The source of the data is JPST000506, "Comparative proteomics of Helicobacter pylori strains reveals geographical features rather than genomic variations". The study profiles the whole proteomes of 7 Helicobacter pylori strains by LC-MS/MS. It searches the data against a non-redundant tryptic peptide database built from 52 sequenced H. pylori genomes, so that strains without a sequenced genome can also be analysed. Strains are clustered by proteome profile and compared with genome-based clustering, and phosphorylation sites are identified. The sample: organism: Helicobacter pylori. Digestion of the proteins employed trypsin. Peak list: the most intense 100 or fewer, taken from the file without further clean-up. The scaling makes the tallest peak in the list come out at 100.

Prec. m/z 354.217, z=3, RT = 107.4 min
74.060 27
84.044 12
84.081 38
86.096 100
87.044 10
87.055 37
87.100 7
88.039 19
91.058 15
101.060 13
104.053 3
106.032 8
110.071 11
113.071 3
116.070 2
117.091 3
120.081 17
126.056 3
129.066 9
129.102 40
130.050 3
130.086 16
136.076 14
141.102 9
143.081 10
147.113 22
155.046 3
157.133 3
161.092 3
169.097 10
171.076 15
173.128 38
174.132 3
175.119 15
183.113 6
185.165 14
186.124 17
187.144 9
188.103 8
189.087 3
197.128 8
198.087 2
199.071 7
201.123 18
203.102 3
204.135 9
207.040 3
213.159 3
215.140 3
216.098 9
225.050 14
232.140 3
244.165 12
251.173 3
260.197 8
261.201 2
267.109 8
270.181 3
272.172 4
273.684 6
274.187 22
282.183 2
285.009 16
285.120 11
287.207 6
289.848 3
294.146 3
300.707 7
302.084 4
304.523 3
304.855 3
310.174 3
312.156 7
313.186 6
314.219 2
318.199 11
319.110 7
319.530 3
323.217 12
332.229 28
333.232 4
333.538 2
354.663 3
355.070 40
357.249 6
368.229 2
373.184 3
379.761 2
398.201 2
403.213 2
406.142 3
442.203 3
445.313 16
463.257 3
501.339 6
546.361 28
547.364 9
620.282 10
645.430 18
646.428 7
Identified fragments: y(1)++ 74.060; imm K-NH3 84.081; imm L/I 86.096; a(1)+ 87.055; imm L/I iso1 87.100; y(1)-H2O+ 129.102; y(1)-NH3+ 130.086; y(1)+ 147.113; a(2)+ 188.103; b(2)-H2O+ 198.087; b(2)-NH3+ 199.071; b(2)+ 216.098; y(4)++ 273.684; b(3)-H2O+ 285.120; y(2)-H2O+ 314.219; y(5)++ 323.217; y(2)+ 332.229; y(2)+ iso1 333.232; y(6)++ 379.761; b(4)-H2O+ 398.201; y(3)+ 445.313; y(4)+ 546.361; y(4)+ iso1 547.364; y(5)+ 645.430; y(5)+ iso1 646.428
Hits:
  NTSIVTIK(cam)K (prob. 0.90)
Molecular formula: C46H85N13O15
Monoisotopic mass: 1059.6288 Da
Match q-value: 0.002
Measured neutral mass: 1059.629 Da